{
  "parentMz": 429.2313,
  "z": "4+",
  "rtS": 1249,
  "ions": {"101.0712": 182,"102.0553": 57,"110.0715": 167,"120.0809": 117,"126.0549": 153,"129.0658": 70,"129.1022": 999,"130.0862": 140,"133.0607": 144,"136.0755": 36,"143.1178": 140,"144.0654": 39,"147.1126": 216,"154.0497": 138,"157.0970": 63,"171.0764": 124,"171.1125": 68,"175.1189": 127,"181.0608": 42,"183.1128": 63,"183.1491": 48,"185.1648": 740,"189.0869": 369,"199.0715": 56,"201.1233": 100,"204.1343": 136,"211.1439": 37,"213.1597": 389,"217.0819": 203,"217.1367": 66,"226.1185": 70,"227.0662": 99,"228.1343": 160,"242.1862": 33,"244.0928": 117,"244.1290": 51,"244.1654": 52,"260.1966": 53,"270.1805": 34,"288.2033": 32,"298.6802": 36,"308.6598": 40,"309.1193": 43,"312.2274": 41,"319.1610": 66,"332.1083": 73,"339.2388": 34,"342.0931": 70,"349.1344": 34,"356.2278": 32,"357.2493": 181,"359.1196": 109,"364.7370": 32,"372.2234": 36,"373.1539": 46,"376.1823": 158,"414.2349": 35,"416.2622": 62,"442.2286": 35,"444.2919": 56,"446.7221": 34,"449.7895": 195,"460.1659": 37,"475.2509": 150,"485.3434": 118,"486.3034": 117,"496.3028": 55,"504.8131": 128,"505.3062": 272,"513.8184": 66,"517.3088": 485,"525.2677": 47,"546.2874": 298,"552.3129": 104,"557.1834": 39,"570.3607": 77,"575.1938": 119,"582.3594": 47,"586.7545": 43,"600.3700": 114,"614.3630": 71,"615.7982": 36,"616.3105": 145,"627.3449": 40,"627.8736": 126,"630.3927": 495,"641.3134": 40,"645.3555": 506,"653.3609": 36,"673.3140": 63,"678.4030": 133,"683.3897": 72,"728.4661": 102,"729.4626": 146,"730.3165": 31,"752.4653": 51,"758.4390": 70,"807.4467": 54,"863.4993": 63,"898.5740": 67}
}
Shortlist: {"SEDQDLQGLKDKPLK": "99%"}
Mass error: +0.9 ppm
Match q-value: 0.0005
Organism: Homo sapiens
Observed mass: 1712.896 Da
Peak identities: 147.1126 = y1, 260.1966 = y2, 357.2493 = y3, 485.3434 = y4, 600.3700 = y5, 728.4661 = y6, 364.7370 = y6++, 898.5740 = y8, 449.7895 = y8++, 513.8184 = y9++, 570.3607 = y10++, 627.8736 = y11++, 217.0819 = b2, 332.1083 = b3, 460.1659 = b4, 575.1938 = b5, 129.1022 = y1-H2O, 130.0862 = y1-NH3, 242.1862 = y2-H2O, 339.2388 = y3-H2O, 582.3594 = y5-H2O, 504.8131 = y9-H2O++, 505.3062 = y9-NH3++, 683.3897 = y12-NH3++, 199.0715 = b2-H2O, 557.1834 = b5-H2O, 189.0869 = a2, 359.1196 = internal-DQD, 372.2234 = internal-KDK, 414.2349 = internal-GLKD, 101.0712 = imm Q, 102.0553 = imm E

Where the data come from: Sample origin: Homo sapiens. The sample: material: right atrium biopsy; clinical group: mitral valve regurgitation; fraction: 7. Protease: trypsin. The measurements used Q Exactive as the mass spectrometer and HCD for fragmentation.